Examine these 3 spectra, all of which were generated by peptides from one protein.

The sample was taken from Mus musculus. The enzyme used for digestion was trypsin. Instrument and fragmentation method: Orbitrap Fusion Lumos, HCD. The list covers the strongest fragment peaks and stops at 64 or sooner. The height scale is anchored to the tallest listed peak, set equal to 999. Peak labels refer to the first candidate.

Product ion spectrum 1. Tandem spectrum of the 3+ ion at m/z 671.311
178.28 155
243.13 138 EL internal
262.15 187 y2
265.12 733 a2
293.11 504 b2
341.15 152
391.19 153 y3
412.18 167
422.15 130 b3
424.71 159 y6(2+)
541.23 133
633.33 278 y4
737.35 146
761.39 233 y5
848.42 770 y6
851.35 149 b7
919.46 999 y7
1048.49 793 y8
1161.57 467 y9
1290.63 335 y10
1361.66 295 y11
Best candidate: YEETQAELEASQK[GG]ESR
Match probability: 99%

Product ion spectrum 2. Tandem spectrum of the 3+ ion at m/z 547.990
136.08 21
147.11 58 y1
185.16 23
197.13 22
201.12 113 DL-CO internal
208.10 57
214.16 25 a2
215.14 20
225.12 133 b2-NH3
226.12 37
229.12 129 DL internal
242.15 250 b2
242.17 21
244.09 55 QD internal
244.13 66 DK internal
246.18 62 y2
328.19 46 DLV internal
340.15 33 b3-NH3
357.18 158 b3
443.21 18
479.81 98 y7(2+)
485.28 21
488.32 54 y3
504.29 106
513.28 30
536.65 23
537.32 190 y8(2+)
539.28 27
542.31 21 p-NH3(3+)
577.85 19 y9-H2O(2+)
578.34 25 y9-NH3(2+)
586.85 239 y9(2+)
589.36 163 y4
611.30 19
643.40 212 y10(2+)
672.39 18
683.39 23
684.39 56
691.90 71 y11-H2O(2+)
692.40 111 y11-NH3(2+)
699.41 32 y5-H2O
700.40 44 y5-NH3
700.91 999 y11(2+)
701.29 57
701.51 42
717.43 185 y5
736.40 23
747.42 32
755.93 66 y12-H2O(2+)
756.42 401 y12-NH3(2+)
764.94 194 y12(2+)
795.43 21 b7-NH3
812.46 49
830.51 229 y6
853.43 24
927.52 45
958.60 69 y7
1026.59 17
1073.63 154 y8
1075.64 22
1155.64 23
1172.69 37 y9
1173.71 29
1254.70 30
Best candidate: LQDLVDKLQTK[GG]VK
Match probability: 98%

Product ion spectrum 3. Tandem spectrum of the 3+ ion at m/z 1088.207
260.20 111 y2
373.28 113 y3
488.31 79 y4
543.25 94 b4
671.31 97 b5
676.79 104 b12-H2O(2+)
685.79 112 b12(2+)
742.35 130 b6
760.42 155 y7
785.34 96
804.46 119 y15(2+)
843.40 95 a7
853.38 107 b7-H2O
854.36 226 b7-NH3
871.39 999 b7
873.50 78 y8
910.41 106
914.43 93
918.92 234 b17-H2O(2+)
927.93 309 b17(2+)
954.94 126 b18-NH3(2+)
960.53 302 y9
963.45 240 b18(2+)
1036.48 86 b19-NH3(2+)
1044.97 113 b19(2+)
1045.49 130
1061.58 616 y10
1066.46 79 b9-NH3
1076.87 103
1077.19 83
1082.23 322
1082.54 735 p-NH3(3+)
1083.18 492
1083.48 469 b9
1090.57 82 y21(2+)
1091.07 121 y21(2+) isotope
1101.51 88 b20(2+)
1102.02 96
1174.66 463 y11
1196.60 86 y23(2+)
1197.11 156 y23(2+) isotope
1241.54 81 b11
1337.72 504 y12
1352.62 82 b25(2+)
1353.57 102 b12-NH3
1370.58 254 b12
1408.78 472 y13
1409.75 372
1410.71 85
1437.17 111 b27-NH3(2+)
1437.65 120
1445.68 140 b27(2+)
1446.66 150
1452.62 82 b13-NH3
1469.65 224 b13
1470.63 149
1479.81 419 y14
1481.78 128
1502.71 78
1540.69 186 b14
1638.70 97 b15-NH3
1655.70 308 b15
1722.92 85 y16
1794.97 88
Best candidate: QREEQAEPDGTEVADKAAYLTSLNSADLLK
Match probability: 99%

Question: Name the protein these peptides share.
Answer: Myosin-4 (Myh4, Q5SX39).